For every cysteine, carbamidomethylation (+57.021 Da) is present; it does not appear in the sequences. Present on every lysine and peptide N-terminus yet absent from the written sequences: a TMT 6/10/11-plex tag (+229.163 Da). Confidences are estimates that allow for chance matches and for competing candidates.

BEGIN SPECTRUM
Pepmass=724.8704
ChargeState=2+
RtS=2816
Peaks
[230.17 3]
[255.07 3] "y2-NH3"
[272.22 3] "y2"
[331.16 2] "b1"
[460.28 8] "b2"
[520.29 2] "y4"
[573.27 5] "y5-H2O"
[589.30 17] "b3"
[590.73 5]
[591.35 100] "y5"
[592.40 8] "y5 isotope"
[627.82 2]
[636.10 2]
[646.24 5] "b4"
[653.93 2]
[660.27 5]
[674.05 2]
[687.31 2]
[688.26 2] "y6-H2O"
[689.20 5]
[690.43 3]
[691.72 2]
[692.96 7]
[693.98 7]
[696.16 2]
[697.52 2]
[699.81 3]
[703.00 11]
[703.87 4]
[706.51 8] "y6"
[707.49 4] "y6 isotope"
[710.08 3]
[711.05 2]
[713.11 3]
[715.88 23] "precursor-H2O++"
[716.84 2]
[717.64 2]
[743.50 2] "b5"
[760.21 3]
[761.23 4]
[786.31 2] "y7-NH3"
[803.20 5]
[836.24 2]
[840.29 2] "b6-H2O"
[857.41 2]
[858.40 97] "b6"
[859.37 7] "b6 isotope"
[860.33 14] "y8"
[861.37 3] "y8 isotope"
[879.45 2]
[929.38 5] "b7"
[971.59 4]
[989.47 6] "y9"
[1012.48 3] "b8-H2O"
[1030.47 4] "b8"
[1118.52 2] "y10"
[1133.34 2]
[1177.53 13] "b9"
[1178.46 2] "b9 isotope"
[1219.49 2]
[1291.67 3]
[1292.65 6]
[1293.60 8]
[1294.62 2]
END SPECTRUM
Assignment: TEEGPDATFPR
Confidence: 99%
Mass error: +8.0 ppm
Explained intensity: 74%
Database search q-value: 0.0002
Protein: Isoform 2C2A of Collagen alpha-2(VI) chain (COL6A2, P12110-2)
Protein positions: 836-846

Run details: The material is from Homo sapiens. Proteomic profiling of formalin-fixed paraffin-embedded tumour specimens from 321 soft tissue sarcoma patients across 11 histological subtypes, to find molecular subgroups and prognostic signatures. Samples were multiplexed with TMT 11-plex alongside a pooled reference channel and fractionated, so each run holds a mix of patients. Sample conditions: material: formalin-fixed paraffin-embedded tumour tissue; clinical group: soft tissue sarcoma; mixed: 10 sarcoma patient samples plus pooled reference; fraction: high-pH fraction 05. The proteins were cleaved with trypsin. Peptides were fragmented with CID and the spectra were recorded on Orbitrap Fusion Lumos. Expect fragment mass errors of up to 0.5 m/z.